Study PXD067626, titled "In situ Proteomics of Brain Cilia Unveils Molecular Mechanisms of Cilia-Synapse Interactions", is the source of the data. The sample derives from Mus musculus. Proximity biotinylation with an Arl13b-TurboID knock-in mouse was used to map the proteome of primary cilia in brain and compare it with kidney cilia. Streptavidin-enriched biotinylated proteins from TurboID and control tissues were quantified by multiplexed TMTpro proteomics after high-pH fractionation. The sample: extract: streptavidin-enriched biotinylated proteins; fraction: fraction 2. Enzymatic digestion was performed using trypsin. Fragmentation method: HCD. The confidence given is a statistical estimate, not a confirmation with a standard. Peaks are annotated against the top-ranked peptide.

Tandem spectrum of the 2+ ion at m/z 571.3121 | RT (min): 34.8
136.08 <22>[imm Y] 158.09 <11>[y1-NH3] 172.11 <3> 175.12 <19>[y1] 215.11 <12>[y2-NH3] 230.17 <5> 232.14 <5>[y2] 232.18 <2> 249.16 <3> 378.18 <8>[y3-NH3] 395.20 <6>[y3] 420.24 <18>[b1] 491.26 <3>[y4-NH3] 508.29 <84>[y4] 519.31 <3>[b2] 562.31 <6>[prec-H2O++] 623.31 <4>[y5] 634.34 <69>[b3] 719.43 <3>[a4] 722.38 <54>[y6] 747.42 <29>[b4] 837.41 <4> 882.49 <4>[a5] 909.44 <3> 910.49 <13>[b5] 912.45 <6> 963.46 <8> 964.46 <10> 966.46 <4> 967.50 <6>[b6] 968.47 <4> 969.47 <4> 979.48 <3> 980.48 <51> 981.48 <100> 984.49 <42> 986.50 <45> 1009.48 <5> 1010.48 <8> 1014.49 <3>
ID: (tmtpro)-DVDLYGR
Certainty: almost certain
Modifications: a TMTpro tag on the N-terminus | Formula: C44[13C]7H81N11[15N]2O16 | Calculated monoisotopic mass: 1140.6100 Da | Precursor error: -0.3 ppm | Share of listed intensity explained: 55% | Bonds covered: 6 of 6 | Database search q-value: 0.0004 | Protein match: FHF complex subunit HOOK-interacting protein 1B (Fhip1b, Q3U2I3) | Residues: 442-448 | Species: Mus musculus | Neutral mass: 1140.610 Da